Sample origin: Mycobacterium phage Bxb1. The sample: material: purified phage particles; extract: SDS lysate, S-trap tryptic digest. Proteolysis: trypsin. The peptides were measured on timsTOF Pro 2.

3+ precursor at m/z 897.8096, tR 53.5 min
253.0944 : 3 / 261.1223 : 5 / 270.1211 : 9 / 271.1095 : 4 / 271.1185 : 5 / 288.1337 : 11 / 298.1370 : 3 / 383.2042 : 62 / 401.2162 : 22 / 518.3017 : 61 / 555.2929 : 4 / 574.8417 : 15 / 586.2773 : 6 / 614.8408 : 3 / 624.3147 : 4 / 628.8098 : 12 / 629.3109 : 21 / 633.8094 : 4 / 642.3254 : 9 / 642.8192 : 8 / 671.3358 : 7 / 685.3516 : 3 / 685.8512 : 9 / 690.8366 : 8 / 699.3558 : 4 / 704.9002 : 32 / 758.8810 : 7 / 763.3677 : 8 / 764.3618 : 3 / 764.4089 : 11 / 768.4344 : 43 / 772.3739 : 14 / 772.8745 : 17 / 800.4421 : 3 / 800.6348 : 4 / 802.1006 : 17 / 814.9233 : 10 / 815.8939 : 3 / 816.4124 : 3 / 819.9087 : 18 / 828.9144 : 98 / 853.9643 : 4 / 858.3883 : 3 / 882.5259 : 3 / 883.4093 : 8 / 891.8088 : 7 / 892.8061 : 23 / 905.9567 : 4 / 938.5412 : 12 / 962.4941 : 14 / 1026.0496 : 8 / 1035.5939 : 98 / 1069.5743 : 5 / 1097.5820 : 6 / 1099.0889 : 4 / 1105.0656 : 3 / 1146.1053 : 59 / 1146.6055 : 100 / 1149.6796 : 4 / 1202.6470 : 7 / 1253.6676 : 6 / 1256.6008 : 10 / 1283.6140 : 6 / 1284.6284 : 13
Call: WTLPGSSEKPAEPYIPGLPWLGAPK (prob. 99%)
Modified residues: none
Cleavages seen: 13 of 24
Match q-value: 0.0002
Peaks accounted for:
int(PY) 261.12
b2-H2O 270.12
b2 288.13
int(PAE) 298.14
b3-H2O 383.20
b3 401.22
y10 2+ 518.30
b5 555.29
y11 2+ 574.84
int(PGSSEK) 586.28
b6-H2O 624.31
b12-NH3 2+ 633.81
b6 642.33
int(PAEPYI) 671.34
b13 2+ 690.84
y13 2+ 704.90
b14-H2O 2+ 763.37
y22 3+ 764.41
y7 768.43
b14 2+ 772.37
b14 2+ isotope 772.87
y23 3+ 802.10
b15-H2O 2+ 819.91
b15 2+ 828.91
b8 858.39
precursor-H2O 3+ 891.81
b17 2+ 905.96
y9 938.54
b18 2+ 962.49
y10 1035.59
y21 2+ 1097.58
y22 2+ 1146.11
y22 2+ isotope 1146.61
y23 2+ 1202.65
b12 1283.61